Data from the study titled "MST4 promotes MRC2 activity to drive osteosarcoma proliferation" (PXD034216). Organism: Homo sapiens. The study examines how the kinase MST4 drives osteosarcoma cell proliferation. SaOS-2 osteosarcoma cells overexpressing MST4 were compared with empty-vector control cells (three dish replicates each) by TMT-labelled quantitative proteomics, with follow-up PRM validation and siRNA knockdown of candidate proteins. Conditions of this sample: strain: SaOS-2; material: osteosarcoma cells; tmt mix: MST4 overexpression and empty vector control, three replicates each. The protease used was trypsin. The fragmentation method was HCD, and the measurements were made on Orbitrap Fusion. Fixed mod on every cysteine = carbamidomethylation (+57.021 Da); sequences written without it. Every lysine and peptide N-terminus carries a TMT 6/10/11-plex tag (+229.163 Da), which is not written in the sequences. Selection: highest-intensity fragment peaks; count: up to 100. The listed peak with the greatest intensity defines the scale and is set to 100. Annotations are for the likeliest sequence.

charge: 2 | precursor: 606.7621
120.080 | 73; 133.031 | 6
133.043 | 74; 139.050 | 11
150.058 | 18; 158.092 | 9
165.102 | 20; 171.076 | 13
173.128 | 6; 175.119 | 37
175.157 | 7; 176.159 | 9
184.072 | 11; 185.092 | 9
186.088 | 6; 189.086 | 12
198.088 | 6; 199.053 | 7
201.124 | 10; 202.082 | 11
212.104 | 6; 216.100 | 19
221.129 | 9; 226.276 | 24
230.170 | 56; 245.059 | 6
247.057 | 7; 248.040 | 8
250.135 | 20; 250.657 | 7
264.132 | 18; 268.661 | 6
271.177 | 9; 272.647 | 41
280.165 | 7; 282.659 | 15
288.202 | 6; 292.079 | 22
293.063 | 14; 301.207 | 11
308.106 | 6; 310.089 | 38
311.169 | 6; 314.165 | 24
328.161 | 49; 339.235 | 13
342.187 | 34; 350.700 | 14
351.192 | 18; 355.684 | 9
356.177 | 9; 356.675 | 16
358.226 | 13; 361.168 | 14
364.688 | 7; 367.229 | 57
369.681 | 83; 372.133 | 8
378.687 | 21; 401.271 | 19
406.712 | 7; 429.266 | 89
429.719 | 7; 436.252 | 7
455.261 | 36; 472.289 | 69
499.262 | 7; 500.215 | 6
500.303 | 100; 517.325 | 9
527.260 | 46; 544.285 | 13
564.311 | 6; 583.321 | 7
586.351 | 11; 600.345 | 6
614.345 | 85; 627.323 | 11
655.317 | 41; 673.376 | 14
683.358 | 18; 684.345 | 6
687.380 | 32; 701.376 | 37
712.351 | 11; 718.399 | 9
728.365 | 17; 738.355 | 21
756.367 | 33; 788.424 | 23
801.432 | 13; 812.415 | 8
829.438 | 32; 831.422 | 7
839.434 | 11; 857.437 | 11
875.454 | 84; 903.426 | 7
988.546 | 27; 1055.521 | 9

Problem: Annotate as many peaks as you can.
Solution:
ion	m/z
y1	150.058
y2	310.089
b1	367.229
b2	527.260
b3	655.317
b4	756.367
b4²⁺	378.687
b5	903.426
y2-H2O	292.079
b4-H2O	738.355
b4-H2O²⁺	369.681
a1	339.235
a2	499.262
a3	627.323
F immonium	120.080
C(cam) immonium	133.043
intact tag	230.170

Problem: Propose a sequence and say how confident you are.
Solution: HCQTFCM - 99%

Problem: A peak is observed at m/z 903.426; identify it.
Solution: m/z 903.426 is labelled b5, which refers to the first 5 residues (HCQTF), charge 1+.